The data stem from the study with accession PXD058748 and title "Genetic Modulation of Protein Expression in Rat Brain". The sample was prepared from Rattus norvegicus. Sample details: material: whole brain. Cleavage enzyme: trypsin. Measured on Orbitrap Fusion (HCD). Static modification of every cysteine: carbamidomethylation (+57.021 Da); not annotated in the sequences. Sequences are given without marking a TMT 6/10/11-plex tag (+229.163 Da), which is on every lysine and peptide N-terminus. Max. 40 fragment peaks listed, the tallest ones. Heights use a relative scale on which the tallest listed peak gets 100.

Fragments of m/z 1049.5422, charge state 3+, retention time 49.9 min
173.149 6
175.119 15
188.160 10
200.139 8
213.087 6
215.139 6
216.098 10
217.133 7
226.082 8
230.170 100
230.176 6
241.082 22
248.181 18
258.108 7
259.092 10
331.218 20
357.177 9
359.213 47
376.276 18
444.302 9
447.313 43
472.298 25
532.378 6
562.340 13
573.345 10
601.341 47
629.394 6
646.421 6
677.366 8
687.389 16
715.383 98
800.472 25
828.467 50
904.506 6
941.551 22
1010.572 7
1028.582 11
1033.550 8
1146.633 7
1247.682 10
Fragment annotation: 230.170 -> whole tag; 715.383 -> b4; 828.467 -> b5; 359.213 -> b1; 601.341 -> b3; 472.298 -> b2; 800.472 -> a5; 941.551 -> b6; 241.082 -> internal EE-H2O; 331.218 -> a1; 687.389 -> a4; 175.119 -> y1; 1028.582 -> b7; 259.092 -> internal EE; 1247.682 -> y8; 216.098 -> internal SQ; 573.345 -> a3; 444.302 -> a2; 357.177 -> internal LEN; 1033.550 -> y6; 1010.572 -> b7-H2O; 1146.633 -> y7; 258.108 -> internal QE; 215.139 -> internal LT; 629.394 -> y3-NH3; 646.421 -> y3; 904.506 -> y5; 532.378 -> y2
Candidates, best first:
* ELENLLSQEEEENLTLEEENKR 99%
Formula: C127[13C]8H222N32[15N]2O51 | Explained intensity: 80% | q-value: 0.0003 | Species: Rattus norvegicus